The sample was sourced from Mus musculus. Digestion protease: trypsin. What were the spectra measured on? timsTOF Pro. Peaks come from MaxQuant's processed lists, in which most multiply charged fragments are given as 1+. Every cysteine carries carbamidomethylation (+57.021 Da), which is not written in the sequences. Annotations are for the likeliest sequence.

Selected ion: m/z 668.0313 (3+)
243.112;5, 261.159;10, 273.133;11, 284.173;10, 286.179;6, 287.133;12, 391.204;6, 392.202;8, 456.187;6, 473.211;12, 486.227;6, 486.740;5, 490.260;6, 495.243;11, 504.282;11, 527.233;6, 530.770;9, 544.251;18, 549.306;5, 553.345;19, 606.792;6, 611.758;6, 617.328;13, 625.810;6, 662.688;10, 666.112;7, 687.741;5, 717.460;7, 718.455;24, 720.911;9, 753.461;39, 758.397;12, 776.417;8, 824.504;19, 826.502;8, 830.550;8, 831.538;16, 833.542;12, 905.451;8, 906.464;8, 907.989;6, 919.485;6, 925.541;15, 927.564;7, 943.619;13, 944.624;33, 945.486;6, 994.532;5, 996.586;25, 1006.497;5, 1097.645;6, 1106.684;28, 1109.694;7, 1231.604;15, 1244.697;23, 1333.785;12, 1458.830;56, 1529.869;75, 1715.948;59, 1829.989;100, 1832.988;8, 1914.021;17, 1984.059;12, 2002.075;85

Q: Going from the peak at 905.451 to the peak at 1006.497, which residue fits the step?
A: Peak-to-peak difference 101.046; matches threonine (T), residue mass 101.048.

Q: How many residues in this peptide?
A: It contains 18 residues.

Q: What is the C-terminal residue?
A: Lysine, i.e. K.

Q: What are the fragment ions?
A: {"y(2) +HK": 284.173, "y(5) +GVI": 553.345, "y(7) +SL": 753.461, "y(8) +A": 824.504, "y(9) +T": 925.541, "y(10) +A": 996.586, "y(12) +FT": 1244.697, "y(13) +K(hib)": 1458.830, "y(14) +A": 1529.869, "y(15) +W": 1715.948, "y(16) +N": 1829.989, "b(3) +ATN": 287.133, "b(4) +W": 473.211, "b(5) +A": 544.251, "b(7) +K(hib)F": 905.451, "b(8) +T": 1006.497, "y(13)-H2O(2+)": 720.911, "y(17)-NH3": 1914.021, "b(4)-NH3": 456.187, "b(8)-NH3(2+)": 495.243, "b(11)-H2O": 1231.604, "b(17)-H2O(2+)": 919.485, "prec": 2002.075}

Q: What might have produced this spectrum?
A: ATNWAK(hib)FTATASLGVIHK
Assignment confidence: strong, 90%
Also possible: none in contention

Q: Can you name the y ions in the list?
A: y2, y5, y7, y8, y9, y10, y12, y13, y14, y15 and y16.

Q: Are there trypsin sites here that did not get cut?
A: No site was missed.

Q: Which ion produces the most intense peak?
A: At m/z 1829.989: y(16), corresponding to the last 16 residues (NWAKFTATASLGVIHK), charge 1+.